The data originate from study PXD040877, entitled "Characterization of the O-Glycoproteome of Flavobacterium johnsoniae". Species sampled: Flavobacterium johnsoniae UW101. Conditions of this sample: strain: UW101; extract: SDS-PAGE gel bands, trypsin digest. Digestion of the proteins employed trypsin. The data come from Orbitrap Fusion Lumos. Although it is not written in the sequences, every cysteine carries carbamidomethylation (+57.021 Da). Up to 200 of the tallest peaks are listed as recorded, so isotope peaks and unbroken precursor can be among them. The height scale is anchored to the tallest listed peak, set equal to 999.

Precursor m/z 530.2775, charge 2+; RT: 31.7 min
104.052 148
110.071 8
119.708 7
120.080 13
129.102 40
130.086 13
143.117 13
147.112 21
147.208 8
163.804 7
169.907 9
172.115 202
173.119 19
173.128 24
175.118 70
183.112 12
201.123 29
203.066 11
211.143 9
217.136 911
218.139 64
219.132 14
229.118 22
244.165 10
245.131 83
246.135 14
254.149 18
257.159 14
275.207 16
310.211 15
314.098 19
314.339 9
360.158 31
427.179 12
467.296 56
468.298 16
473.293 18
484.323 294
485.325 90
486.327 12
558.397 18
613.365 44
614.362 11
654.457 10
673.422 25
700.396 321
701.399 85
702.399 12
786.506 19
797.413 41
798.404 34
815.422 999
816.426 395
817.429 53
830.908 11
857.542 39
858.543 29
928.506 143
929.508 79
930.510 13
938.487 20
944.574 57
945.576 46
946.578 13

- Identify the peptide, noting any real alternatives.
  MIDSEPLVR (0.99)

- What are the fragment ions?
  y(1) at 175.118, y(4) at 484.323, y(5) at 613.365, y(6) at 700.396, y(7) at 815.422, y(8) at 928.506, b(2) at 245.131, b(3) at 360.158, y(2)-17 at 257.159, y(4)-17 at 467.296, y(7)-18 at 797.413, y(7)-17 at 798.404, a(2) at 217.136, DS internal at 203.066, PL internal at 211.143, ID internal at 229.118, PLV internal at 310.211, imm(M) at 104.052, a(2) isotope at 218.139, b(2) isotope at 246.135, y(4)-17 isotope at 468.298, y(4) isotope at 485.325, y(4) 2nd isotope at 486.327, y(6) isotope at 701.399, y(6) 2nd isotope at 702.399, y(7) isotope at 816.426, y(7) 2nd isotope at 817.429, y(8) isotope at 929.508, y(8) 2nd isotope at 930.510
Another precursor seems to contribute: ISALDLGIKK (2+), giving y(1) at 147.112, b(2) at 201.123, y(2) at 275.207, y(5) at 558.397, y(6) at 673.422, y(7) at 786.506, y(8) at 857.542, y(9) at 944.574